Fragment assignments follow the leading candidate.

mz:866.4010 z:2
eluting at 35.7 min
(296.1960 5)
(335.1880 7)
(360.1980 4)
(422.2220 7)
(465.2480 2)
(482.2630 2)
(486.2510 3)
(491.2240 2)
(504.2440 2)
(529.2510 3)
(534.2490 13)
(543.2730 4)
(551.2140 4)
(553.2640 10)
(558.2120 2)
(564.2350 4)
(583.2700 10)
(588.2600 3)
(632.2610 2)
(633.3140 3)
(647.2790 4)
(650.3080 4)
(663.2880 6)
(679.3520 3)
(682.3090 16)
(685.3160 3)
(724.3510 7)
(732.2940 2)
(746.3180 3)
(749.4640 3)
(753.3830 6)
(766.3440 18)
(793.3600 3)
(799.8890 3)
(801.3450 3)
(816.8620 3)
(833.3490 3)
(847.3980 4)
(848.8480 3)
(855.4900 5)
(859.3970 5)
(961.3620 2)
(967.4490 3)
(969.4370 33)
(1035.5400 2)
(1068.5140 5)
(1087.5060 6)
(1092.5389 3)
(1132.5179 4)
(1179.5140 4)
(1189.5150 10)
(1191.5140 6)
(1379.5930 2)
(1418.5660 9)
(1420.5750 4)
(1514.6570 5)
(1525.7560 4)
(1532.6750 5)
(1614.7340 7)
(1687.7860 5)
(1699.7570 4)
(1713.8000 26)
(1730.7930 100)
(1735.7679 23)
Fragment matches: 335.19 is y3 +STK, 422.22 is y4 +S, 553.26 is y5 +M, 682.31 is y6 +E, 969.44 is y8 +TW, 1132.52 is y9 +Y, 1189.52 is y10 +G, 1418.57 is y12 +ND, 766.34 is y13++ +L, 816.86 is y14++ +T, 543.27 is b5, 1179.51 is b10, 1514.66 is y13-NH3, 1614.73 is y14-H2O, 296.20 is b3-H2O, 583.27 is b6-NH3, 847.40 is b8-NH3, 1379.59 is b12-H2O
Plausible peptides:
* VTLNDGYTWEMSSTK, 99%
Molecular formula: C75H114N18O27S
Error: +3.1 ppm
Cleavages seen: 10 of 14
Precursor neutral mass: 1730.787 Da
Order not shown by the fragments: N4-D5, T8-W9, S13-K15

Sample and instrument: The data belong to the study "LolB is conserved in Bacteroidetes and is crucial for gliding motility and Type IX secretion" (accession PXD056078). Source organism: Flavobacterium johnsoniae. Peptides were generated by digestion with trypsin. The mass spectrometer used for acquisition was timsTOF Pro.